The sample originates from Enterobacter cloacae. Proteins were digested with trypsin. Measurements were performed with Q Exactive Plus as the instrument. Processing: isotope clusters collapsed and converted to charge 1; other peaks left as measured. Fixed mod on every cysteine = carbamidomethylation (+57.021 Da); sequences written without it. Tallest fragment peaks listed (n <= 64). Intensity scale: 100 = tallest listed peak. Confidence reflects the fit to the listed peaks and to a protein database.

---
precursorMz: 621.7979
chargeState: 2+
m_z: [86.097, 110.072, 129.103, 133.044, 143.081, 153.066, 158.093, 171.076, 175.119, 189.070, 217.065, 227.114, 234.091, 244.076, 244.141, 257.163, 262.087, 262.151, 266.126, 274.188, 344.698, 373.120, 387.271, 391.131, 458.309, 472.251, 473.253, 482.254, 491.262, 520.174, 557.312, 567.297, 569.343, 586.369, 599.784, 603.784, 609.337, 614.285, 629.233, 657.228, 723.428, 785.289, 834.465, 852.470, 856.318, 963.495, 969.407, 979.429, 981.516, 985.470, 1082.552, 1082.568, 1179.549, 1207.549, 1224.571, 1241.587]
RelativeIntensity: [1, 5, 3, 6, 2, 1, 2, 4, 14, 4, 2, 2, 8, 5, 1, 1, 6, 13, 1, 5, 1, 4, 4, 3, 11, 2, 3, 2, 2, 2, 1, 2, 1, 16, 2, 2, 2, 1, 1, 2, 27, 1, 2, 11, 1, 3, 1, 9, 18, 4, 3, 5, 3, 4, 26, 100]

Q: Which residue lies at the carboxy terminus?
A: R, that is, arginine.

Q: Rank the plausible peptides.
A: CTEEHQALVR
Chance of being right: 99%

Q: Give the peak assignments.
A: {"immonium L/I": 86.097, "immonium H": 110.072, "a1": 133.044, "y1-17": 158.093, "y1": 175.119, "a2": 234.091, "b2-18": 244.076, "y2-17": 257.163, "b2": 262.087, "int HQ": 266.126, "y2": 274.188, "b3-18": 373.120, "y3": 387.271, "b3": 391.131, "y4": 458.309, "y8-18^2": 482.254, "y8^2": 491.262, "b4": 520.174, "y5-17": 569.343, "y5": 586.369, "a5": 629.233, "b5": 657.228, "y6": 723.428, "b6": 785.289, "y7-18": 834.465, "y7": 852.470, "b7": 856.318, "y8-18": 963.495, "b8": 969.407, "y8": 981.516, "y9": 1082.552}